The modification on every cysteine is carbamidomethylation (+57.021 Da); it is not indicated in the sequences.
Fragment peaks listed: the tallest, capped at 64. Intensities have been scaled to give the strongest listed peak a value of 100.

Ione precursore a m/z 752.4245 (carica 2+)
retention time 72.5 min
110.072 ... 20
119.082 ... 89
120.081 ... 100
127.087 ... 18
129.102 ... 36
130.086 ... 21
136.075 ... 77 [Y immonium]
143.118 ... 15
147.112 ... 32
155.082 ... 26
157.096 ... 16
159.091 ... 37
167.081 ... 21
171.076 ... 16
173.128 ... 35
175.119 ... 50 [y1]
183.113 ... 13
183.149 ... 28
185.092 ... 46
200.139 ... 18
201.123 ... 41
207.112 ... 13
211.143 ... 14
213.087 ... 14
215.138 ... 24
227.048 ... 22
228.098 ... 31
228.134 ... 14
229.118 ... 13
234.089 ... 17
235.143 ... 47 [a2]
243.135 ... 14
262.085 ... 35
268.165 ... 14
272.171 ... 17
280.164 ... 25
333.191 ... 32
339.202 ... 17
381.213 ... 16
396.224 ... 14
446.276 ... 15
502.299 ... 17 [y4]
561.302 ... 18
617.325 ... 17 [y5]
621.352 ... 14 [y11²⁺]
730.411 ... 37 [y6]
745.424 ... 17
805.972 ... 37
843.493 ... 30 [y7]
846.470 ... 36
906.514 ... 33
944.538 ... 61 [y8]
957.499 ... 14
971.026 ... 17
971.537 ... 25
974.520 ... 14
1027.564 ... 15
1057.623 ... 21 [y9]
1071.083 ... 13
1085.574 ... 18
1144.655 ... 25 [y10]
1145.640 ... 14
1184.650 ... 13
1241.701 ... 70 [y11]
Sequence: YVPSITLIDDVIR
Confidence: firm, 99%
Protein's organism: Phaeodactylum tricornutum; Order taken from the database: Y1-V2, D10-I12

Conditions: The analysed material came from Phaeodactylum tricornutum. The sample: material: cells. The digestion used trypsin. Instrument: Q Exactive Plus.